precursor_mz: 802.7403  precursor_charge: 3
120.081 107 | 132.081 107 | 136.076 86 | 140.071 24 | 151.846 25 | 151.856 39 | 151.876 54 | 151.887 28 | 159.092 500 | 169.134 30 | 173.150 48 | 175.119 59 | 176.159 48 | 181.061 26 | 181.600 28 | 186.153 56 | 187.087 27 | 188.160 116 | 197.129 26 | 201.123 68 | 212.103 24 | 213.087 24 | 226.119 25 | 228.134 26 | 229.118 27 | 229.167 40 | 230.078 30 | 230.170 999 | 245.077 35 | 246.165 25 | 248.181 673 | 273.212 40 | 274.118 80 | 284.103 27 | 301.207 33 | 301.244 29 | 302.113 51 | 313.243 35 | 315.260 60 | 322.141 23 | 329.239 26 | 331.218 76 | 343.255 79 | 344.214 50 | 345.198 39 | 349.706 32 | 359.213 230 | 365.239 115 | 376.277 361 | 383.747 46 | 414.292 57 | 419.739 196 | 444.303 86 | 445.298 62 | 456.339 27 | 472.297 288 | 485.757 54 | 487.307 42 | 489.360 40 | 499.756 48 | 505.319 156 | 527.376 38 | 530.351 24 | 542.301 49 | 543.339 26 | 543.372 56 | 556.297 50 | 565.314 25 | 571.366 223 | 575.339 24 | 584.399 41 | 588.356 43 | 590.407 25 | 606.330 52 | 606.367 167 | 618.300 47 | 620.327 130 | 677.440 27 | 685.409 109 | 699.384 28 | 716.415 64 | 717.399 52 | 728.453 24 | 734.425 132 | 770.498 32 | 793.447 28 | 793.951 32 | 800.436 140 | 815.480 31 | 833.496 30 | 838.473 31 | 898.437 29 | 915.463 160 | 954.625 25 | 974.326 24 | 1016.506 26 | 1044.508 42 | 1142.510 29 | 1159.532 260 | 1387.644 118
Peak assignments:
- 376.277: y1
- 505.319: y2
- 606.367: y3
- 734.425: y4
- 833.496: y5
- 359.213: b1
- 472.297: b2
- 571.366: b3
- 685.409: b4
- 800.436: b5
- 915.463: b6
- 1044.508: b7
- 1159.532: b8
- 1387.644: b10
- 487.307: y2-H2O
- 588.356: y3-H2O
- 716.415: y4-H2O
- 717.399: y4-NH3
- 815.480: y5-H2O
- 898.437: b6-NH3
- 1142.510: b8-NH3
- 331.218: a1
- 444.303: a2
- 543.372: a3
- 1016.506: a7
- 201.123: internal-DI-CO
- 228.134: internal-VQ
- 229.118: internal-DI
- 230.078: internal-ND
- 245.077: internal-DE
- 274.118: internal-DW-CO
- 302.113: internal-DW
- 159.092: imm W
- 230.170: intact tag
Candidate sequences:
* [+229.1629]-ELVNDDEDIDWVQTEK[+229.1629] (0.99)
Mods: a TMT 6/10/11-plex tag on the N-terminus and a TMT 6/10/11-plex tag on K16 | Elemental formula: C99[13C]8H166N22[15N]2O38 | Mass error: -0.6 ppm | Explained intensity: 57% | Residues whose order the peaks leave open: I9-D10

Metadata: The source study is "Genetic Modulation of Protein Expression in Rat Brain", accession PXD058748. Sampled organism(s): Rattus norvegicus. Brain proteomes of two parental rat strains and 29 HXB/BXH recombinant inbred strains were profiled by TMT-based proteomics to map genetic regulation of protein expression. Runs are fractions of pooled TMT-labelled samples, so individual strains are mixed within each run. Cleavage enzyme: trypsin. Setup: Orbitrap Fusion, HCD.